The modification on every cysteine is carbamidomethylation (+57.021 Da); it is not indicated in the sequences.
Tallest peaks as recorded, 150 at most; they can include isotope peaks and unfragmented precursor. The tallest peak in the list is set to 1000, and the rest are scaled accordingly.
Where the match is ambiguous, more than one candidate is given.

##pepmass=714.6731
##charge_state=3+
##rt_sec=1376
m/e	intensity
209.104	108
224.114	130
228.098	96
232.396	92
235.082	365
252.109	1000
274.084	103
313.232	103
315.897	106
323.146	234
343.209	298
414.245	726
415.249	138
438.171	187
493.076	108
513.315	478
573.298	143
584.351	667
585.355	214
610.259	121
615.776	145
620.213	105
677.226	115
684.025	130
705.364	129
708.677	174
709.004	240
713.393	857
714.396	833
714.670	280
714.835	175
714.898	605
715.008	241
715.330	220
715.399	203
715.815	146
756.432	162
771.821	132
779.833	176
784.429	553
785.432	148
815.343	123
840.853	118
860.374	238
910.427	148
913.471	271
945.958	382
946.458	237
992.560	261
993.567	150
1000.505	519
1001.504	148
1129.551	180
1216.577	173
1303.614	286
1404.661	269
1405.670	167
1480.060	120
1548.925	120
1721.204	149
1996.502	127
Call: NHADATKTSSESEAEAVAPAR
Estimated probability: 0.99
Lower-ranked matches: none
PTMs: none
Matched intensity: 59%
Cleavages seen: 15 of 20
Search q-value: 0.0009
Protein match: Gamma-butyrobetaine hydroxylase-like protein (CTHT_0019990, G0S378)
Taxon: Chaetomium thermophilum
Termini: one end was not made by the enzyme
Peak assignments:
| m/z | ion |
|---|---|
| 343.21 | y3 |
| 414.25 | y4 |
| 513.32 | y5 |
| 584.35 | y6 |
| 784.43 | y8 |
| 913.47 | y9 |
| 1000.51 | y10 |
| 1129.55 | y11 |
| 1216.58 | y12 |
| 1303.61 | y13 |
| 1404.66 | y14 |
| 910.43 | y18^2+ |
| 945.96 | y19^2+ |
| 252.11 | b2 |
| 323.15 | b3 |
| 438.17 | b4 |
| 610.26 | b6 |
| 779.83 | b15^2+ |
| 235.08 | b2-NH3 |
| 224.11 | a2 |
| 708.68 | parent-H2O^3+ |
| 714.67 | parent^3+ |
| 209.10 | internal HA |
| 415.25 | y4 isotope |
| 585.36 | y6 isotope |
| 715.01 | parent^3+ isotope |
| 785.43 | y8 isotope |
| 946.46 | y19^2+ isotope |
| 1001.50 | y10 isotope |
| 1405.67 | y14 isotope |

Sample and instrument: The biological material was derived from Thermochaetoides thermophila. Conditions of this sample: material: purified mitochondrial complex I. Protease used: trypsin. The mass spectrometer used was Orbitrap Fusion Lumos, with HCD as the fragmentation method.